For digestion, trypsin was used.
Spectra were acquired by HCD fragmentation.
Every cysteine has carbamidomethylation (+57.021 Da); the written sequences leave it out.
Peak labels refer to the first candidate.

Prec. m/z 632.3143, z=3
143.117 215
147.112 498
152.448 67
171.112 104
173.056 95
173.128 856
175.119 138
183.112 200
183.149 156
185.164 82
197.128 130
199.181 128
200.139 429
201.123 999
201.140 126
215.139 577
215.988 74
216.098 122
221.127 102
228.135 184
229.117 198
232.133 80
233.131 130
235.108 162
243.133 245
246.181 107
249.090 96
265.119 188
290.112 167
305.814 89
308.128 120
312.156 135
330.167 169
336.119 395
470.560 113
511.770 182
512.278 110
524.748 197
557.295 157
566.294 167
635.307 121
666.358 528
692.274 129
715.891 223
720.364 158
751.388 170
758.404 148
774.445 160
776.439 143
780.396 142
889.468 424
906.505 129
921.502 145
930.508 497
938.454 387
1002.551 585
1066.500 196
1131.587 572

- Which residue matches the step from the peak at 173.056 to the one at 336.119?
  Spacing 163.063 -> tyrosine (Y), residue mass 163.063.

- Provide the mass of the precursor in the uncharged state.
  First m/z − 1.00728, then × 3: 1893.921 Da.

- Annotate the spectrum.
    147.112 y1
  246.181 y2
  173.128 y3^2
  774.445 y7
  889.468 y8
  1002.551 y9
  1131.587 y10
  566.294 y10^2
  666.358 y12^2
  715.891 y13^2
  173.056 b2
  336.119 b3
  557.295 y10-H2O^2
  308.128 a3
  312.156 internal EVT-H2O
  330.167 internal EVT

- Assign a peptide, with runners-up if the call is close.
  {"DGYEVTVEIN(+0.98)GKDEVVK": "98%"}

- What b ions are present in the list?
  b2 and b3.